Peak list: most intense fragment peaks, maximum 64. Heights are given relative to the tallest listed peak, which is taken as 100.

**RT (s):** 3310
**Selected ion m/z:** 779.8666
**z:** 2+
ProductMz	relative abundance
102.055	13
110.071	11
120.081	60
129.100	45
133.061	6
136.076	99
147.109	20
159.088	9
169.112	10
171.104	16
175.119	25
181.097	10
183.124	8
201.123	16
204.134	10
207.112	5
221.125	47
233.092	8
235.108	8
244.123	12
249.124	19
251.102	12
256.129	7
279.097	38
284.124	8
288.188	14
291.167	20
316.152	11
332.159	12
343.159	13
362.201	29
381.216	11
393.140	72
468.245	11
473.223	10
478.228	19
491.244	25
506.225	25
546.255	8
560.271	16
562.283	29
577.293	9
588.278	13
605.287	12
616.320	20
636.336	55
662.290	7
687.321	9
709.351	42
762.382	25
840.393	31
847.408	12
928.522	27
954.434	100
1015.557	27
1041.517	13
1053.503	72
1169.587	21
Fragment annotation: 204.134 = y2 +GK; 291.167 = y3 +S; 362.201 = y4 +A; 491.244 = y5 +E; 562.283 = y6 +A; 709.351 = y7 +F; 840.393 = y8 +M; 954.434 = y9 +N; 1053.503 = y10 +V; 279.097 = b2 +YD; 393.140 = b3 +N; 506.225 = b4 +L; 605.287 = b5 +V; 251.102 = a2; 478.228 = a4; 343.159 = internal DNL; 102.055 = imm(E); 120.081 = imm(F); 136.076 = imm(Y)
Leading candidate: YDNLVNMFAEASGK [firm, 99%]
PTMs: none
Formula: C68H103N17O23S
Backbone bonds with an ion: 11 of 13
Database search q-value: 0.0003
Measured neutral mass: 1557.719 Da

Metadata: Proteolytic enzyme: trypsin.